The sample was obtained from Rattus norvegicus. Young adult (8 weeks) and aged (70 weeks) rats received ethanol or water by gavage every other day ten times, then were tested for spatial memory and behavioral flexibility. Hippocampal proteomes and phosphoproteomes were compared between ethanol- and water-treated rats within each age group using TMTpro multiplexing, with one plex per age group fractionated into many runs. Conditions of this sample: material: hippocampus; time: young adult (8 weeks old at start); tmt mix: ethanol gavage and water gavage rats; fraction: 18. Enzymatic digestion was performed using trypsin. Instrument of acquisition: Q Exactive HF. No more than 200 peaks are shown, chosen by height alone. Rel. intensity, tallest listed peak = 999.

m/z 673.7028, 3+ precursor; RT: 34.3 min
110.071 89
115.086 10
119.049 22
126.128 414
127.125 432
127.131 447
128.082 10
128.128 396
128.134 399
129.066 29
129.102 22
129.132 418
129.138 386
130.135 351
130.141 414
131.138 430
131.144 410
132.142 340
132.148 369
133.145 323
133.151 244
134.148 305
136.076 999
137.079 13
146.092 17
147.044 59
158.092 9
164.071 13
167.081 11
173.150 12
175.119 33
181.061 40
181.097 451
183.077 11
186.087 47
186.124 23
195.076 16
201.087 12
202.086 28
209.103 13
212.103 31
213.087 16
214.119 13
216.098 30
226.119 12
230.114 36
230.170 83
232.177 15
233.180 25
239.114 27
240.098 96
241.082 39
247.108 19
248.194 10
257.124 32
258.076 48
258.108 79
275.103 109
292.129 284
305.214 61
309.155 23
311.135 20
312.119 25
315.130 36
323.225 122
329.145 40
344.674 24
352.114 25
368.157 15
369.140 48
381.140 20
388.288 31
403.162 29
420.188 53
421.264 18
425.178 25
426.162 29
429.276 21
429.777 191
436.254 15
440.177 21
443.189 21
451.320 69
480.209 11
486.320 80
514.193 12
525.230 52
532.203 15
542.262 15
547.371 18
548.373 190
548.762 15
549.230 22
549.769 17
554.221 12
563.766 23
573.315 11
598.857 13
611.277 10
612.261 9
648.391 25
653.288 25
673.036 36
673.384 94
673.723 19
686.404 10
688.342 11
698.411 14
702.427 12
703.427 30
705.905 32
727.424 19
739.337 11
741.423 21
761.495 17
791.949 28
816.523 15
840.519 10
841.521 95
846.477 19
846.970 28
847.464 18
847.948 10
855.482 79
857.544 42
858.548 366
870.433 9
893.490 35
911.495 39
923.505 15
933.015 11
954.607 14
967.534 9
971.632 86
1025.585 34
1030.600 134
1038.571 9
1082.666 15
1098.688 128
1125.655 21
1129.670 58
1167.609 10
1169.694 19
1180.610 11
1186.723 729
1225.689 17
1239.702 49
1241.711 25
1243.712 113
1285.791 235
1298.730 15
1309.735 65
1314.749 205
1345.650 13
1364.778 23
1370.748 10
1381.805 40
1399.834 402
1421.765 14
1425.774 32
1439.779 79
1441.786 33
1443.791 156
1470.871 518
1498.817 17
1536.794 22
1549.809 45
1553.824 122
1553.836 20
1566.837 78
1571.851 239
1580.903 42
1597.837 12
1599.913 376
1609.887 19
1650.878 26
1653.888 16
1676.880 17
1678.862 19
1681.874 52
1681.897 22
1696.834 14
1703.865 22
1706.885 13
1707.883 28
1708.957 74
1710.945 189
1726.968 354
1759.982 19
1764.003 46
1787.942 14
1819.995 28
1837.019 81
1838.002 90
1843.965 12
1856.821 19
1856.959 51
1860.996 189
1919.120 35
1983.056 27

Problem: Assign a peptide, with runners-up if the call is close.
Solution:
- YQQEANVSQLPGRPK[+304.2071]	very high

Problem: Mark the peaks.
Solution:
m/z 451.320: y1
m/z 548.373: y2
m/z 761.495: y4
m/z 858.548: y5
m/z 429.777: y5^2+
m/z 971.632: y6
m/z 486.320: y6^2+
m/z 1186.723: y8
m/z 1285.791: y9
m/z 1399.834: y10
m/z 1470.871: y11
m/z 1599.913: y12
m/z 292.129: b2
m/z 420.188: b3
m/z 549.230: b4
m/z 841.521: y5-NH3
m/z 421.264: y5-NH3^2+
m/z 954.607: y6-NH3
m/z 1082.666: y7-NH3
m/z 1169.694: y8-NH3
m/z 727.424: y11-NH3^2+
m/z 791.949: y12-NH3^2+
m/z 1710.945: y13-NH3
m/z 855.482: y13-H2O^2+
m/z 275.103: b2-NH3
m/z 403.162: b3-NH3
m/z 532.203: b4-NH3
m/z 158.092: internal-AN-CO
m/z 183.077: internal-EA-H2O
m/z 186.087: internal-AN
m/z 186.124: internal-NV-CO
m/z 201.087: internal-EA
m/z 214.119: internal-NV
m/z 216.098: internal-SQ
m/z 230.114: internal-QE-CO
m/z 240.098: internal-QE-H2O
m/z 257.124: internal-QQ
m/z 258.108: internal-QE
m/z 311.135: internal-QEA-H2O
m/z 315.130: internal-EAN
m/z 329.145: internal-QEA
m/z 443.189: internal-QEAN
m/z 136.076: immonium Y
m/z 305.214: cleaved tag
m/z 126.128: reporter ion
m/z 127.125: reporter ion
m/z 127.131: reporter ion
m/z 128.128: reporter ion
m/z 128.134: reporter ion
m/z 129.132: reporter ion
m/z 129.138: reporter ion
m/z 130.135: reporter ion
m/z 130.141: reporter ion
m/z 131.138: reporter ion
m/z 131.144: reporter ion
m/z 132.142: reporter ion
m/z 132.148: reporter ion
m/z 133.145: reporter ion
m/z 133.151: reporter ion
m/z 134.148: reporter ion
m/z 137.079: immonium Y 13C

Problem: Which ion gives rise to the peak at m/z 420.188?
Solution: The annotation at m/z 420.188 is b3, which stands for the first 3 residues (YQQ), charge 1+.

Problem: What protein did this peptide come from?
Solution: Protein TANC2 (Tanc2, F1LTE0), residues 1566 to 1580.